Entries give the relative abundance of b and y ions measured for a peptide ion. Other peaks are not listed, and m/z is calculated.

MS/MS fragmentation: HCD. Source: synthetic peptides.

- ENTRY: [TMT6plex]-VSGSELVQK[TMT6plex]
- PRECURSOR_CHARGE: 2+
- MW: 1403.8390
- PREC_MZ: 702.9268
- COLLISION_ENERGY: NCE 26
329.239 = 100 = b1,
376.276 = 49 = y1,
416.271 = 22 = b2,
504.334 = 62 = y2,
560.324 = 10 = b4,
603.403 = 35 = y3,
689.367 = 46 = b5,
716.487 = 49 = y4,
802.451 = 37 = b6,
845.529 = 8 = y5,
901.519 = 55 = b7,
932.561 = 28 = y6,
989.583 = 20 = y7,
1029.578 = 31 = b8,
1076.615 = 94 = y8
END

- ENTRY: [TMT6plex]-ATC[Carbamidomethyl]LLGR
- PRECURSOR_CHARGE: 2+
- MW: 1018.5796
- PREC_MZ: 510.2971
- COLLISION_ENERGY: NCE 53
175.119 = 100 = y1,
232.140 = 27 = y2,
301.207 = 58 = b1,
345.224 = 14 = y3,
402.255 = 80 = b2,
458.309 = 10 = y4,
562.286 = 81 = b3,
618.339 = 6 = y5,
675.370 = 10 = b4,
719.387 = 4 = y6
END

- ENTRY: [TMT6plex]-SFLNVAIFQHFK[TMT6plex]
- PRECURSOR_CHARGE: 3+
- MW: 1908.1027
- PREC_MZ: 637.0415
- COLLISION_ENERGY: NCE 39
317.202 = 3 = b1,
330.705 = 40 = y3++,
376.276 = 62 = y1,
464.271 = 21 = b2,
468.269 = 10 = y5++,
523.344 = 100 = y2,
524.811 = 4 = y6++,
577.355 = 21 = b3,
660.403 = 65 = y3,
691.398 = 100 = b4,
788.462 = 17 = y4,
790.466 = 48 = b5,
861.503 = 93 = b6,
935.530 = 22 = y5,
974.587 = 30 = b7,
1048.614 = 5 = y6,
1119.651 = 4 = y7,
1121.656 = 8 = b8,
1249.714 = 5 = b9
END

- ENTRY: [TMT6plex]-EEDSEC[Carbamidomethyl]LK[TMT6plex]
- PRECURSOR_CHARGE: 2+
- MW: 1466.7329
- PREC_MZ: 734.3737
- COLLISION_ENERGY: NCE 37
359.213 = 39 = b1,
376.276 = 50 = y1,
488.255 = 22 = b2,
489.360 = 20 = y2,
603.282 = 100 = b3,
649.390 = 31 = y3,
690.314 = 14 = b4,
778.433 = 9 = y4,
819.357 = 29 = b5,
865.465 = 65 = y5,
979.388 = 34 = b6,
980.492 = 16 = y6,
1092.472 = 21 = b7,
1109.535 = 26 = y7
END

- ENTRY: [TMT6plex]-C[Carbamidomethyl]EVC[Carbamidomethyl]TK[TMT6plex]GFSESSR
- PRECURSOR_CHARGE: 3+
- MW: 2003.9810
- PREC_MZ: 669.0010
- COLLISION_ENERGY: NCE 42
175.119 = 100 = y1,
262.151 = 14 = y2,
349.183 = 72 = y3,
390.201 = 55 = b1,
478.226 = 11 = y4,
519.243 = 91 = b2,
565.258 = 15 = y5,
614.330 = 12 = y9++,
618.312 = 57 = b3,
618.828 = 28 = b6++,
647.338 = 40 = b7++,
694.346 = 16 = y10++,
712.326 = 10 = y6,
720.873 = 24 = b8++,
743.880 = 13 = y11++,
764.389 = 14 = b9++,
769.348 = 42 = y7,
778.343 = 21 = b4,
808.401 = 8 = y12++,
828.910 = 14 = b10++,
872.426 = 6 = b11++,
915.942 = 20 = b12++
END

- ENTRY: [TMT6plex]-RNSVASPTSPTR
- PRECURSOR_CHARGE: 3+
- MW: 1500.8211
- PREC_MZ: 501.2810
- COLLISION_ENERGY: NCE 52
175.119 = 100 = y1,
193.639 = 19 = b1++,
250.661 = 28 = b2++,
276.167 = 6 = y2,
294.177 = 35 = b3++,
343.711 = 20 = b4++,
373.219 = 24 = y3,
379.230 = 27 = b5++,
386.271 = 15 = b1,
422.746 = 24 = b6++,
460.251 = 29 = y4,
500.314 = 6 = b2,
561.299 = 39 = y5,
587.346 = 19 = b3,
686.415 = 15 = b4,
745.384 = 9 = y7,
757.452 = 6 = b5,
844.484 = 6 = b6
END

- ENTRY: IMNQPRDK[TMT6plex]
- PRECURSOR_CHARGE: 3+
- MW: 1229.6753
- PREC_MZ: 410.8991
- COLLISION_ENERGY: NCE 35
245.132 = 4 = b2,
372.732 = 25 = y4++,
376.276 = 61 = y1,
436.761 = 12 = y5++,
491.303 = 15 = y2,
493.783 = 90 = y6++,
559.303 = 100 = y7++
END

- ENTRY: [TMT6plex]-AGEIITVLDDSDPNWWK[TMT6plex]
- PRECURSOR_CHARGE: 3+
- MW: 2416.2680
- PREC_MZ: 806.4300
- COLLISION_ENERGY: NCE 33
301.207 = 5 = b1,
376.276 = 90 = y1,
480.269 = 37 = y5++,
487.271 = 12 = b3,
562.355 = 100 = y2,
600.355 = 40 = b4,
713.440 = 46 = b5,
748.434 = 38 = y3,
814.487 = 45 = b6,
862.477 = 10 = y4,
913.556 = 38 = b7,
959.530 = 82 = y5,
1026.640 = 20 = b8,
1074.557 = 11 = y6,
1141.667 = 9 = b9,
1161.589 = 7 = y7,
1256.694 = 11 = b10,
1276.616 = 7 = y8,
1343.726 = 6 = b11,
1391.643 = 11 = y9,
1458.753 = 47 = b12
END

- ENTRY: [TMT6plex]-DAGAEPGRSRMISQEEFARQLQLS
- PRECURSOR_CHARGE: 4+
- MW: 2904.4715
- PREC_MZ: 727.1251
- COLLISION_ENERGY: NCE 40
106.050 = 15 = y1,
219.134 = 17 = y2,
345.197 = 74 = b1,
409.553 = 8 = b10+++,
416.234 = 17 = b2,
473.256 = 47 = b3,
492.259 = 9 = b8++,
544.293 = 85 = b4,
562.625 = 8 = b14+++,
605.639 = 13 = b15+++,
648.653 = 21 = b16+++,
673.335 = 100 = b5,
697.676 = 11 = b17+++,
721.355 = 15 = b18+++,
744.436 = 9 = y6,
745.055 = 57 = y19+++,
773.388 = 15 = b19+++,
853.769 = 9 = b21+++,
854.435 = 21 = y23+++,
896.456 = 13 = b22+++,
962.542 = 11 = y8,
1091.584 = 13 = y9,
1220.627 = 9 = y10
END

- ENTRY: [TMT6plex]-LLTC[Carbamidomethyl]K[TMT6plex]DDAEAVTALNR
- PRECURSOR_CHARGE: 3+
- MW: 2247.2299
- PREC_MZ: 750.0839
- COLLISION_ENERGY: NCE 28
175.119 = 18 = y1,
289.162 = 2 = y2,
343.254 = 19 = b1,
402.246 = 2 = y3,
456.338 = 8 = b2,
473.283 = 2 = y4,
537.841 = 4 = b5++,
557.386 = 2 = b3,
574.331 = 5 = y5,
595.354 = 39 = b6++,
652.868 = 100 = b7++,
673.399 = 4 = y6,
688.386 = 10 = b8++,
717.417 = 2 = b4,
752.908 = 23 = b9++,
766.418 = 3 = y12++,
788.426 = 18 = b10++,
837.960 = 10 = b11++,
846.433 = 6 = y13++,
873.479 = 3 = y8,
888.484 = 4 = b12++,
896.957 = 9 = y14++,
924.003 = 6 = b13++,
944.516 = 26 = y9,
953.499 = 14 = y15++,
980.545 = 4 = b14++,
1037.566 = 8 = b15++,
1059.543 = 8 = y10
END

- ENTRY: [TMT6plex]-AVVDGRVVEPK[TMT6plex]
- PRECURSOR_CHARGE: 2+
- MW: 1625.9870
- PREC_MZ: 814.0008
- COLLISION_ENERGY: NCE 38
301.207 = 32 = b1,
376.276 = 12 = y1,
400.276 = 25 = b2,
473.328 = 96 = y2,
499.344 = 15 = b3,
507.319 = 100 = y7++,
513.319 = 7 = b8++,
577.840 = 17 = b9++,
602.371 = 13 = y3,
614.371 = 52 = b4,
701.440 = 9 = y4,
800.508 = 11 = y5,
827.494 = 8 = b6,
1013.630 = 37 = y7,
1025.630 = 4 = b8,
1128.657 = 6 = y8,
1154.673 = 26 = b9,
1227.726 = 8 = y9,
1326.794 = 6 = y10
END

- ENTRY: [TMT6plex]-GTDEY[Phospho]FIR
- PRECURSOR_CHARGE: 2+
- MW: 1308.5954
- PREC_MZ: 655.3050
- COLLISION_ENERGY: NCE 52
175.119 = 100 = y1,
287.192 = 16 = b1,
288.203 = 12 = y2,
388.239 = 10 = b2,
435.271 = 6 = y3,
503.266 = 96 = b3,
632.309 = 50 = b4,
678.301 = 3 = y4,
807.344 = 3 = y5,
875.339 = 4 = b5
END

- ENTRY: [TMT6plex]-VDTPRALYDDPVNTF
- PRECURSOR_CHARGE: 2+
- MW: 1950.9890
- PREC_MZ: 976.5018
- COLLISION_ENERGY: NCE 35
166.086 = 2 = y1,
267.134 = 4 = y2,
329.239 = 4 = b1,
444.266 = 18 = b2,
491.798 = 2 = b7++,
545.313 = 4 = b3,
573.329 = 2 = b8++,
577.298 = 3 = y5,
630.843 = 30 = b9++,
688.356 = 100 = b10++,
736.883 = 10 = b11++,
786.417 = 6 = b12++,
843.438 = 13 = b13++,
893.962 = 2 = b14++,
1145.652 = 1 = b8,
1260.679 = 4 = b9,
1375.706 = 11 = b10,
1508.738 = 2 = y13,
1571.827 = 1 = b12
END